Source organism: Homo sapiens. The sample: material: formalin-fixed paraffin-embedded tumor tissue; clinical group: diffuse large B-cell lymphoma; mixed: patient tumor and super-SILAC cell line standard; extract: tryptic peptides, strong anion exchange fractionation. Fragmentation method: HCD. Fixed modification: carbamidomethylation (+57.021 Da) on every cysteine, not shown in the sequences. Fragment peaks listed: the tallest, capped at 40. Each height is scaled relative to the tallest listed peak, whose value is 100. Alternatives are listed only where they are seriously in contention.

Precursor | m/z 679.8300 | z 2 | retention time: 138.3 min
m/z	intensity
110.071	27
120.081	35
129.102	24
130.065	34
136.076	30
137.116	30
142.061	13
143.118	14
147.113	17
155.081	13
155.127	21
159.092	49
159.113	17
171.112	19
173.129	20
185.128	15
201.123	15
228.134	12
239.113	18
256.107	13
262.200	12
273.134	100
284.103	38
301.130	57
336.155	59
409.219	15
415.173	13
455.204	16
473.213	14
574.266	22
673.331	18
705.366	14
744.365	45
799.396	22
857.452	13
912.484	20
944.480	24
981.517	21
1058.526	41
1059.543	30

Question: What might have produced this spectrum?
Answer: NWNSLAVTHPGY [very high, 99%]

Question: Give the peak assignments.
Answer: a2 273.134 | y3 336.155 | b2 301.130 | imm(W) 159.092 | y7 744.365 | y10 1058.526 | b2-NH3 284.103 | imm(Y) 136.076 | imm(H) 110.071 | y9 944.480 | y5 574.266 | int. SL-CO 173.129 | int. AV 171.112 | y6 673.331 | int. TH 239.113 | y4-H2O 455.204 | int. LA 185.128 | int. SL 201.123 | int. AVTH 409.219 | y4 473.213 | int. AV-CO 143.118 | y8 857.452 | b3 415.173 | int. PG 155.081

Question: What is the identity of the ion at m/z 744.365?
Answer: The ion y7 gives the peak at m/z 744.365; it corresponds to the last 7 residues (AVTHPGY), charge 1+.

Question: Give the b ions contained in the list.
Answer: b2 and b3.

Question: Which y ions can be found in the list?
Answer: y3, y4, y5, y6, y7, y8, y9 and y10.